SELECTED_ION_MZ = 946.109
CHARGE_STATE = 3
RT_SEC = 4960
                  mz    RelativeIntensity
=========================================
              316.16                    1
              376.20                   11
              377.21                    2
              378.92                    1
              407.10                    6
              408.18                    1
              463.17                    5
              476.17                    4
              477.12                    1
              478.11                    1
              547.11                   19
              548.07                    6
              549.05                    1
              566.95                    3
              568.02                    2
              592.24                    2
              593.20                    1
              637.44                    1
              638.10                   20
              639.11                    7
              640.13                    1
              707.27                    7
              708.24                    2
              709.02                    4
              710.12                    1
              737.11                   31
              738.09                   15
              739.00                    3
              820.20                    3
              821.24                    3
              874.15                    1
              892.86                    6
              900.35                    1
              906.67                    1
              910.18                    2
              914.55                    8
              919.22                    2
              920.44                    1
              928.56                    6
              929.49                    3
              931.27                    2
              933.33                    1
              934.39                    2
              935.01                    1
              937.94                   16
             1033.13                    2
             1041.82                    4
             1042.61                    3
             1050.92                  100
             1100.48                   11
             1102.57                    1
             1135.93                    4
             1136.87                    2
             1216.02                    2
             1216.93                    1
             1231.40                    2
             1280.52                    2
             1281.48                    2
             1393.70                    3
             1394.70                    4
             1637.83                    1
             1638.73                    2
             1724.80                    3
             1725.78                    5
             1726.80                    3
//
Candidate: (+42.01)-GC(+57.02)FC(+57.02)AVPEEFYC(+57.02)EVLLLDESK(+229.16)
Confidence: 99%
Other candidates: n/a
Chemical formula: C123[13C]4H191N26[15N]O40S3 | Monoisotopic mass: 2835.3008 Da | Intensity explained: 72% | Bond coverage: 10 of 20 | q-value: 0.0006 | Observed mass: 2835.305 Da | Stretches of unproven order: G1-F3, P7-E8, F10-L17
Labelled peaks:
mz,ion
376.20,y1
377.21,y1 iso1
407.10,b3
408.18,b3 iso1
463.17,y2
547.11,b9^2
566.95,b4
592.24,y3
638.10,b5
639.11,b5 iso1
707.27,y4
708.24,y4 iso1
737.11,b6
738.09,b6 iso1
928.56,y13-H2O^2
937.94,y13^2
1050.92,y15^2
1100.48,y16^2
1135.93,y17^2
1216.02,y18^2
1231.40,b20^2

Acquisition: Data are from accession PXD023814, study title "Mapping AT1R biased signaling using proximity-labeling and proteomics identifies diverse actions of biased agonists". The material is from Homo sapiens. Sample conditions: material: cells (streptavidin-enriched proximity-labeled proteins); genotype: doxycycline-inducible AT1R-APEX overexpression; extract: biotin-streptavidin enrichment; method: TMT multiplexed labeling, Orbitrap. Proteins were subjected to digestion with trypsin. Peptide fragmentation: CID. MS2 resolution: low (0.5 m/z tolerance).